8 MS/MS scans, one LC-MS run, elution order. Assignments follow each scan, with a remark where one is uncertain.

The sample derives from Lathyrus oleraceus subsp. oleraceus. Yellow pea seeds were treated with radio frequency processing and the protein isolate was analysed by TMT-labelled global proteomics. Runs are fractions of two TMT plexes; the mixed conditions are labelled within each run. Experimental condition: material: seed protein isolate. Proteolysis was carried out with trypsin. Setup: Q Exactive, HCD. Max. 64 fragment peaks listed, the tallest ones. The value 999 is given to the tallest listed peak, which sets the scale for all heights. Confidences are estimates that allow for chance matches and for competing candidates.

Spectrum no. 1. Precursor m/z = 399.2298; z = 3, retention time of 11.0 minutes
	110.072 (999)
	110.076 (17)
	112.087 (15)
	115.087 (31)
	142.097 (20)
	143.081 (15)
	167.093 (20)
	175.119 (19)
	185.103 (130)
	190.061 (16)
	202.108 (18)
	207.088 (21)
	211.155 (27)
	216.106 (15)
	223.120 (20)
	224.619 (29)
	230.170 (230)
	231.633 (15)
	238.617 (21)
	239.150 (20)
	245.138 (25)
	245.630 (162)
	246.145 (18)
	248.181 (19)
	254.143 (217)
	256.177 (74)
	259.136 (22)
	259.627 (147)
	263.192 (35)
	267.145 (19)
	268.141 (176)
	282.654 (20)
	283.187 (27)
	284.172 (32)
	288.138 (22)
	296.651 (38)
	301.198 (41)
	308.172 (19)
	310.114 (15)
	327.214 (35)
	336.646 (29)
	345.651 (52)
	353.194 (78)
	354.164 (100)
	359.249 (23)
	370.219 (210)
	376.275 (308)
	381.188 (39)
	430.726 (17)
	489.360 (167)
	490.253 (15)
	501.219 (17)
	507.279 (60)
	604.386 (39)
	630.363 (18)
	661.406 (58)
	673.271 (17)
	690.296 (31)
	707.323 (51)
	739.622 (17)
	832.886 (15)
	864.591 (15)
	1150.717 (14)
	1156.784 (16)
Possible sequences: {"[TMT6plex]-M[Oxidation]ASDGIK[TMT6plex]": "35%", "[TMT6plex]-M[Oxidation]ASGDIK[TMT6plex]": "10%"}
The order of two neighbouring residues is in doubt.
Ion assignments, taking the likeliest candidate: [(230.170, "tag ion"), (359.249, "y1-NH3"), (376.275, "y1"), (489.360, "y2"), (507.279, "a3"), (661.406, "y4"), (707.323, "b5")]

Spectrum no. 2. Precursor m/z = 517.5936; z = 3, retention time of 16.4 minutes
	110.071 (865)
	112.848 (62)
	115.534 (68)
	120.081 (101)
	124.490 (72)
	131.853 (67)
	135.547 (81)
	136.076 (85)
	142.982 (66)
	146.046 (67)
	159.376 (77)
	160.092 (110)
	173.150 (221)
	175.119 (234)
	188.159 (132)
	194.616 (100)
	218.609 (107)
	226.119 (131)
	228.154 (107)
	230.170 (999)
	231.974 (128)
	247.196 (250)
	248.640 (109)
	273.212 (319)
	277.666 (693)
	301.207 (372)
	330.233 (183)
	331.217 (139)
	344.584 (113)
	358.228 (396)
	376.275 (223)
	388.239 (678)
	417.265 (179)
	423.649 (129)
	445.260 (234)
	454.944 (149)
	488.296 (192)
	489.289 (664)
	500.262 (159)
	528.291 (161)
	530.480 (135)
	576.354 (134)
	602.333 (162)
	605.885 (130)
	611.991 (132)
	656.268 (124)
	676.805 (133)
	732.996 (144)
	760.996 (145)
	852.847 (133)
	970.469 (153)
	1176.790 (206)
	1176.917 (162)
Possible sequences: unassigned

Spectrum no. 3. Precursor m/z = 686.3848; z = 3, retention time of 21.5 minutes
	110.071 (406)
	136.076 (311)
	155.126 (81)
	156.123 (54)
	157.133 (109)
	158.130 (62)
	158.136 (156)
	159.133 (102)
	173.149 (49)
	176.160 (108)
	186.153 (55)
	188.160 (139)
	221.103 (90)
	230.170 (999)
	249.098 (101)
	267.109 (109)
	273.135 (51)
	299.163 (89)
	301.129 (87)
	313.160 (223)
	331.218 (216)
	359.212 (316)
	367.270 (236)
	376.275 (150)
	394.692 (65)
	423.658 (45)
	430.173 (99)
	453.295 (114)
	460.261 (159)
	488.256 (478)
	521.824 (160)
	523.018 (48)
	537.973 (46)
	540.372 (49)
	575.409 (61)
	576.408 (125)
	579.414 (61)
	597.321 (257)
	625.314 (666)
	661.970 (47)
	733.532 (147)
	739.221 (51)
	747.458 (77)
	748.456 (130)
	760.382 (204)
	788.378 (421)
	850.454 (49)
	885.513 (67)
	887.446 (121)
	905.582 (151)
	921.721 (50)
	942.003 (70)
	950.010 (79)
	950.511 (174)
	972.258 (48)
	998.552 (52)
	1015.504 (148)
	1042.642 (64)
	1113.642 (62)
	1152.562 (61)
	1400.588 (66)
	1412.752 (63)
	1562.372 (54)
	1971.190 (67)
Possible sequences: {"[TMT6plex]-EEHYVQHGDK[TMT6plex]K[TMT6plex]": "99%"}
Ion assignments: [(110.071, "immonium H"), (136.076, "immonium Y"), (230.170, "tag ion"), (249.098, "internal-EH-H2O"), (267.109, "internal-EH"), (273.135, "internal-HY-CO"), (301.129, "internal-HY"), (313.160, "b3 2+"), (331.218, "a1"), (359.212, "b1"), (367.270, "y2 2+"), (376.275, "y1"), (394.692, "b4 2+"), (430.173, "internal-EHY"), (453.295, "y4 2+"), (460.261, "a2"), (488.256, "b2"), (521.824, "y5 2+"), (597.321, "a3"), (625.314, "b3"), (733.532, "y2"), (760.382, "a4"), (788.378, "b4"), (887.446, "b5"), (905.582, "y4"), (1015.504, "b6"), (1042.642, "y5"), (1152.562, "b7")]

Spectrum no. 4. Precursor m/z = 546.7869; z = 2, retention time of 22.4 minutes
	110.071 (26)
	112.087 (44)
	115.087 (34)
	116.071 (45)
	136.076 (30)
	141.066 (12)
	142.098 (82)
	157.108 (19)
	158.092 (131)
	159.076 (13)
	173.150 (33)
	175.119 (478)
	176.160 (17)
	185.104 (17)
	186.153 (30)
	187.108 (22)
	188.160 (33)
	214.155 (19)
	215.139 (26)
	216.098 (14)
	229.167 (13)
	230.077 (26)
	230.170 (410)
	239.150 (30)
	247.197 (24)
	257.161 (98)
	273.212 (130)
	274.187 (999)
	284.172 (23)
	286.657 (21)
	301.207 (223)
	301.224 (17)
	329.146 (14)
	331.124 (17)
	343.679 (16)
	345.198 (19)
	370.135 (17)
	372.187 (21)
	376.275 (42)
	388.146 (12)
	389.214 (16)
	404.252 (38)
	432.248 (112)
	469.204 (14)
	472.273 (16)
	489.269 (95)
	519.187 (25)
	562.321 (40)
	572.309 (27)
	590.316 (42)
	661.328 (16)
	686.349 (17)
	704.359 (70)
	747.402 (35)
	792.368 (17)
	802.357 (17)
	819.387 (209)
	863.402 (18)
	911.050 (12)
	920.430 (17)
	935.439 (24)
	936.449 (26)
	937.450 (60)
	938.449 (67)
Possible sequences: {"[TMT6plex]-AMGTNDVR": "99%"}
Ion assignments: [(112.087, "immonium R-NH3"), (141.066, "internal-GT-H2O"), (157.108, "y1-H2O"), (158.092, "y1-NH3"), (159.076, "internal-GT"), (175.119, "y1"), (216.098, "internal-TN"), (230.077, "internal-ND"), (230.170, "tag ion"), (257.161, "y2-NH3"), (273.212, "a1"), (274.187, "y2"), (301.207, "b1"), (329.146, "internal-NDV"), (331.124, "internal-TND"), (372.187, "y3-NH3"), (388.146, "internal-GTND"), (389.214, "y3"), (404.252, "a2"), (432.248, "b2"), (489.269, "b3"), (562.321, "a4"), (572.309, "b4-H2O"), (590.316, "b4"), (661.328, "y6"), (686.349, "b5-H2O"), (704.359, "b5"), (792.368, "y7"), (802.357, "b6-NH3"), (819.387, "b6")]

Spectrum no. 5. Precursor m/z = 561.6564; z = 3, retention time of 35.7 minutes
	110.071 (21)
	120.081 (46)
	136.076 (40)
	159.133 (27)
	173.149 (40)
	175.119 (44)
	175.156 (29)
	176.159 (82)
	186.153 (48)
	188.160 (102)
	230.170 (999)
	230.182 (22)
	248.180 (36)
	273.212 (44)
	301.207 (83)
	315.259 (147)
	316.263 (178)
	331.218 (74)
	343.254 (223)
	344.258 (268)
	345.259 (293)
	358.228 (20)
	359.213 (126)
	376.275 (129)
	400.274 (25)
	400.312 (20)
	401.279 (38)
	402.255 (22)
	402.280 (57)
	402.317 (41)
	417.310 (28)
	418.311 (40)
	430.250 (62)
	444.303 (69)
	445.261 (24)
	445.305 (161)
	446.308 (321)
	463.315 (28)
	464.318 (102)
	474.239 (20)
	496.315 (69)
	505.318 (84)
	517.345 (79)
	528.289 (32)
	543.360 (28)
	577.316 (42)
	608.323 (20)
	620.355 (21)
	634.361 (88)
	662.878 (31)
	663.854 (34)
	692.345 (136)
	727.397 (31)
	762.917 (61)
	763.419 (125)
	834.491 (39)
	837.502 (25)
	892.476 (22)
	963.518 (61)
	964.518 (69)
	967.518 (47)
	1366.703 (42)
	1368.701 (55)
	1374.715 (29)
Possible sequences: {"[TMT6plex]-EAFDK[TMT6plex]EEK[TMT6plex]": "98%"}
Ion assignments: [(120.081, "immonium F"), (230.170, "tag ion"), (331.218, "a1"), (359.213, "b1"), (376.275, "y1"), (402.255, "a2"), (430.250, "b2"), (496.315, "y4 2+"), (505.318, "y2"), (577.316, "b3"), (634.361, "y3"), (662.878, "y7 2+"), (692.345, "b4")]

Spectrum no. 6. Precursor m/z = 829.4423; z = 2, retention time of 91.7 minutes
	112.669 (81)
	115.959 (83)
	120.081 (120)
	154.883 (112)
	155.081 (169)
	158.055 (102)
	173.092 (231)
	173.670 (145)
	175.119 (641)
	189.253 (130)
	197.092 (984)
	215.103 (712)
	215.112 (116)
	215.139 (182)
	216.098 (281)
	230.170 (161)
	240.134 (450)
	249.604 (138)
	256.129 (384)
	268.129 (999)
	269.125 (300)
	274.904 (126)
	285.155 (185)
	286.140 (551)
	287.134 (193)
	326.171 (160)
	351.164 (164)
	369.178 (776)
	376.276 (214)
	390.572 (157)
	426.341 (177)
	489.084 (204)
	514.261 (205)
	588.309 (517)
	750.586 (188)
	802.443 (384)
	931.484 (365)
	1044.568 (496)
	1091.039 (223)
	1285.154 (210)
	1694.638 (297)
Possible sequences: {"[Acetyl]-ATATNLLETLGNLER": "98%"}
Ion assignments: [(155.081, "internal-TA-H2O"), (173.092, "internal-TA"), (175.119, "y1"), (197.092, "b2-H2O"), (215.103, "b2"), (215.139, "internal-TL"), (216.098, "internal-TN"), (268.129, "b3-H2O"), (285.155, "internal-LGN"), (286.140, "b3"), (287.134, "y2-NH3"), (369.178, "b4-H2O"), (514.261, "y4-NH3"), (588.309, "y5"), (802.443, "y7"), (931.484, "y8"), (1044.568, "y9")]

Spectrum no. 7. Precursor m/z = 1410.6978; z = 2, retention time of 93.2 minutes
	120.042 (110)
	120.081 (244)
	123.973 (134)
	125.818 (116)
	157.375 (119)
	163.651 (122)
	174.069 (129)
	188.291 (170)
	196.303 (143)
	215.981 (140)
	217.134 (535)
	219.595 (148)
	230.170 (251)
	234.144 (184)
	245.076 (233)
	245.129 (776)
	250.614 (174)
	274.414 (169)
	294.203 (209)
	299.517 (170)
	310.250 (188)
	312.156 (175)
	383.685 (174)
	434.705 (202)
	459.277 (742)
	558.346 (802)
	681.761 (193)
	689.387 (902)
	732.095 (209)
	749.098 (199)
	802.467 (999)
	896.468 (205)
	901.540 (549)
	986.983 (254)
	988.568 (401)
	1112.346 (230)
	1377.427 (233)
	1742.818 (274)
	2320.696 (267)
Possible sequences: {"[TMT6plex]-GTAVMLVSPTDGTDEIANPFIEADGA": "60%"}
Ion assignments: [(120.081, "immonium F"), (217.134, "internal-PF-CO"), (230.170, "tag ion"), (245.076, "internal-DE"), (245.129, "internal-PF"), (459.277, "b3"), (558.346, "b4"), (689.387, "b5"), (802.467, "b6"), (901.540, "b7"), (988.568, "b8")]

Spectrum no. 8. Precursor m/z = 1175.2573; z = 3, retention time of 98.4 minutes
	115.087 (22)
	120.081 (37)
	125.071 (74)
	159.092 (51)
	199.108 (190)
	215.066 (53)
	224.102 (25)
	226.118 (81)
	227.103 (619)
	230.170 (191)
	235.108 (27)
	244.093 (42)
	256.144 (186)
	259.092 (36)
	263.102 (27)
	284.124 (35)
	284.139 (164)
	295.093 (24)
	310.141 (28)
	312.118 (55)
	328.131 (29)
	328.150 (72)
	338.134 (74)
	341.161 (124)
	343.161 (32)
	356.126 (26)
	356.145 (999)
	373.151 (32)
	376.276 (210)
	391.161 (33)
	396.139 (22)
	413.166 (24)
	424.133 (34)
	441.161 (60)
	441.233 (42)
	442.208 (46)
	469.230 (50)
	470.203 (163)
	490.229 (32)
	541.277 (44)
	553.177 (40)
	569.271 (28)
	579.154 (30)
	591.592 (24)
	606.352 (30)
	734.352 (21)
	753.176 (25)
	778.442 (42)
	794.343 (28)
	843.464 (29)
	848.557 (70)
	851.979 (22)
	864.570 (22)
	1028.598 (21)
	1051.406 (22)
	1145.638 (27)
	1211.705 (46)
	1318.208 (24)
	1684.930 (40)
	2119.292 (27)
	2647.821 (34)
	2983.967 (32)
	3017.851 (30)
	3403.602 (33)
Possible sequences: unknown